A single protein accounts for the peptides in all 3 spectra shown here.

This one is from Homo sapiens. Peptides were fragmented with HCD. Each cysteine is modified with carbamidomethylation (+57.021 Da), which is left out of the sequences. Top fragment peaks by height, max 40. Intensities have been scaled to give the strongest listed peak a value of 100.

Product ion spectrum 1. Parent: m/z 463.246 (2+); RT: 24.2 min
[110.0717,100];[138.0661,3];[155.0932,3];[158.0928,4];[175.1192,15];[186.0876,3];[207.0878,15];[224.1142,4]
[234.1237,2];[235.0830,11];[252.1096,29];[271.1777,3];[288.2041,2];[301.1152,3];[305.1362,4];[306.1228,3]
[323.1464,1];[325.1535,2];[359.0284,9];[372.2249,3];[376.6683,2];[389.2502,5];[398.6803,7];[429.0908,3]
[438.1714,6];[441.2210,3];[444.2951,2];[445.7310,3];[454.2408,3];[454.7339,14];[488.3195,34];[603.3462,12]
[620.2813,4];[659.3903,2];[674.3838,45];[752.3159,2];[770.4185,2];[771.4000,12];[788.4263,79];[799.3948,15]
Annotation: H immonium at 110.0717 | y(1)-NH3 at 158.0928 | y(1) at 175.1192 | internal NA at 186.0876 | a(2) at 224.1142 | b(2)-NH3 at 235.0830 | b(2) at 252.1096 | y(2)-NH3 at 271.1777 | y(2) at 288.2041 | internal NAD at 301.1152 | b(3)-H2O at 305.1362 | b(3)-NH3 at 306.1228 | b(3) at 323.1464 | y(3)-NH3 at 372.2249 | y(3) at 389.2502 | b(4) at 438.1714 | prec-H2O 2+ at 454.2408 | prec-NH3 2+ at 454.7339 | y(4) at 488.3195 | y(5) at 603.3462 | b(6)-H2O at 620.2813 | y(6) at 674.3838 | y(7)-H2O at 770.4185 | y(7)-NH3 at 771.4000 | y(7) at 788.4263
Peptide call: HNADVTLR (confidence 0.99)

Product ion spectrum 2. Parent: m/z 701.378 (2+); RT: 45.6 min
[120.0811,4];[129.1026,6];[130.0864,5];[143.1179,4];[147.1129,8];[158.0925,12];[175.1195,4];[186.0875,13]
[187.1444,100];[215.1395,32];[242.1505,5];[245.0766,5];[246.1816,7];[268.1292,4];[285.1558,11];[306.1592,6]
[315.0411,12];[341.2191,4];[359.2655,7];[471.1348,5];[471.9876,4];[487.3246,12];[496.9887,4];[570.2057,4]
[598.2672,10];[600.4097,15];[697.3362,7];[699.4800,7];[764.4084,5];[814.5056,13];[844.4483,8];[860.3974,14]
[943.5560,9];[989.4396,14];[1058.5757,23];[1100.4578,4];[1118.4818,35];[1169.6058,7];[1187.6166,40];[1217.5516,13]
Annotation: y(1)-H2O at 129.1026 | y(1)-NH3 at 130.0864 | y(1) at 147.1129 | a(2) at 187.1444 | b(2) at 215.1395 | internal IQ at 242.1505 | internal ED at 245.0766 | y(2) at 246.1816 | internal VIQ at 341.2191 | y(3) at 359.2655 | y(4) at 487.3246 | y(5) at 600.4097 | y(6) at 699.4800 | y(7) at 814.5056 | y(8) at 943.5560 | y(9) at 1058.5757 | y(10)-H2O at 1169.6058 | y(10) at 1187.6166
Peptide call: TLEDEDVIQIVK (confidence 0.99)

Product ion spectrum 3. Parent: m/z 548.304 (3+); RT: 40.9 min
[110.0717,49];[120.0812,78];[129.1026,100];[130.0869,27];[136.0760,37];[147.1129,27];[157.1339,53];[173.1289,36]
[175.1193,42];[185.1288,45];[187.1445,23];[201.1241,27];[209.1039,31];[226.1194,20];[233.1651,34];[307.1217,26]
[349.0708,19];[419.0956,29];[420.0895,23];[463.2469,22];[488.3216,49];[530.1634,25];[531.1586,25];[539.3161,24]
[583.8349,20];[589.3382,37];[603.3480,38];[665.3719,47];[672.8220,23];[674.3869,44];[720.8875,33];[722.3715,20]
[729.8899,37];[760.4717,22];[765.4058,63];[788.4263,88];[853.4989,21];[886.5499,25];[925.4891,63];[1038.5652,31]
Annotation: H immonium at 110.0717 | Y immonium at 136.0760 | a(2) at 157.1339 | internal VT-CO at 173.1289 | y(1) at 175.1193 | b(2) at 185.1288 | internal VT at 201.1241 | y(8) 2+ at 463.2469 | y(4) at 488.3216 | y(10) 2+ at 583.8349 | y(5) at 603.3480 | y(11) 2+ at 665.3719 | y(6) at 674.3869 | y(12)-H2O 2+ at 720.8875 | y(12) 2+ at 729.8899 | y(13) 2+ at 765.4058 | y(7) at 788.4263 | y(8) at 925.4891 | y(9) at 1038.5652
Peptide call: LAEYKIHNADVTLR (confidence 0.99)

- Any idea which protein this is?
  Developmentally-regulated GTP-binding protein 1 (DRG1, Q9Y295).

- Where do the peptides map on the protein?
  LAEYKIHNADVTLR (209-222), HNADVTLR (215-222), TLEDEDVIQIVK (355-366).

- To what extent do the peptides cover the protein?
  7% (26 of 367 residues).